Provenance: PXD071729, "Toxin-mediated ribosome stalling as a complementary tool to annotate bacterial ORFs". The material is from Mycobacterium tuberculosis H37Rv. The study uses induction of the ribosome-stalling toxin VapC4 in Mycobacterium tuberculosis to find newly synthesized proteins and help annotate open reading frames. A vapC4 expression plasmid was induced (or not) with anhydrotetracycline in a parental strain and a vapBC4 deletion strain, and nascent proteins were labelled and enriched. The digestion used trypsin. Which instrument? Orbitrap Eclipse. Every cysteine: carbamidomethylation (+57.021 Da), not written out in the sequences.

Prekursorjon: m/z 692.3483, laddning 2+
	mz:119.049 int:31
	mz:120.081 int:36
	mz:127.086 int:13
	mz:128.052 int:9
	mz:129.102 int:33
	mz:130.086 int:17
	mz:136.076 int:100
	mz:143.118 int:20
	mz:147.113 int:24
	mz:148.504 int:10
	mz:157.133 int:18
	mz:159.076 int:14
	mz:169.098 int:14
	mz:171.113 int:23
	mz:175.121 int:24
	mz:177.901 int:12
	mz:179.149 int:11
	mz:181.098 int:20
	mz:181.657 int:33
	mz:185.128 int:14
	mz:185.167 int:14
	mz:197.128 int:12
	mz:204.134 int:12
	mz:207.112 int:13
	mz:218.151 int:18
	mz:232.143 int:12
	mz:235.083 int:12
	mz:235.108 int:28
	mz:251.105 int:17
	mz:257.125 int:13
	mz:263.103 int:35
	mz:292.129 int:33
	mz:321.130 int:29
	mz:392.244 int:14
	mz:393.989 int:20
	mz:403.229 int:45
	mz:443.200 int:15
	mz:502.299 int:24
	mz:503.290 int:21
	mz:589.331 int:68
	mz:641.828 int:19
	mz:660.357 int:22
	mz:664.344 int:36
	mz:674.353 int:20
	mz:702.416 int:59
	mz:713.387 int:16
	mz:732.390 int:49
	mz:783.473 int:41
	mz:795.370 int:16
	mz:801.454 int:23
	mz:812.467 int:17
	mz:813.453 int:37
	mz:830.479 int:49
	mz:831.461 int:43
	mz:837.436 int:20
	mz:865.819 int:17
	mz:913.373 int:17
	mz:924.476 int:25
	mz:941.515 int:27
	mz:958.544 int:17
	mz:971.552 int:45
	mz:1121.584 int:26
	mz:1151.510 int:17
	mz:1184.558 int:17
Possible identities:
1. FDYQQLSVGQAK (99%)
Mods: none
Error: -0.7 ppm
Intensity explained: 42%
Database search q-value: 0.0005
From protein: 4-hydroxyphenylalkanoate adenylyltransferase (fadD29, P95141)
Residues: 389-400
Species: Mycobacterium tuberculosis
Observed mass: 1382.682 Da
Cleavage: one end was not made by the enzyme
Assigned peaks:
	mz:119.049 int:31 (?)
	mz:120.081 int:36 (immonium F)
	mz:127.086 int:13 (?)
	mz:128.052 int:9 (?)
	mz:129.102 int:33 (y1-H2O)
	mz:130.086 int:17 (y1-NH3)
	mz:136.076 int:100 (immonium Y)
	mz:143.118 int:20 (?)
	mz:147.113 int:24 (y1)
	mz:148.504 int:10 (?)
	mz:157.133 int:18 (?)
	mz:159.076 int:14 (?)
	mz:169.098 int:14 (?)
	mz:171.113 int:23 (?)
	mz:175.121 int:24 (?)
	mz:177.901 int:12 (?)
	mz:179.149 int:11 (?)
	mz:181.098 int:20 (?)
	mz:181.657 int:33 (?)
	mz:185.128 int:14 (?)
	mz:185.167 int:14 (?)
	mz:197.128 int:12 (?)
	mz:204.134 int:12 (?)
	mz:207.112 int:13 (?)
	mz:218.151 int:18 (y2)
	mz:232.143 int:12 (?)
	mz:235.083 int:12 (?)
	mz:235.108 int:28 (a2)
	mz:251.105 int:17 (?)
	mz:257.125 int:13 (int. QQ)
	mz:263.103 int:35 (b2)
	mz:292.129 int:33 (int. YQ)
	mz:321.130 int:29 (?)
	mz:392.244 int:14 (?)
	mz:393.989 int:20 (?)
	mz:403.229 int:45 (y4)
	mz:443.200 int:15 (?)
	mz:502.299 int:24 (y5)
	mz:503.290 int:21 (?)
	mz:589.331 int:68 (y6)
	mz:641.828 int:19 (?)
	mz:660.357 int:22 (?)
	mz:664.344 int:36 (?)
	mz:674.353 int:20 (?)
	mz:702.416 int:59 (y7)
	mz:713.387 int:16 (?)
	mz:732.390 int:49 (?)
	mz:783.473 int:41 (?)
	mz:795.370 int:16 (b6)
	mz:801.454 int:23 (?)
	mz:812.467 int:17 (y8-H2O)
	mz:813.453 int:37 (y8-NH3)
	mz:830.479 int:49 (y8)
	mz:831.461 int:43 (?)
	mz:837.436 int:20 (?)
	mz:865.819 int:17 (?)
	mz:913.373 int:17 (?)
	mz:924.476 int:25 (?)
	mz:941.515 int:27 (y9-NH3)
	mz:958.544 int:17 (?)
	mz:971.552 int:45 (?)
	mz:1121.584 int:26 (?)
	mz:1151.510 int:17 (?)
	mz:1184.558 int:17 (?)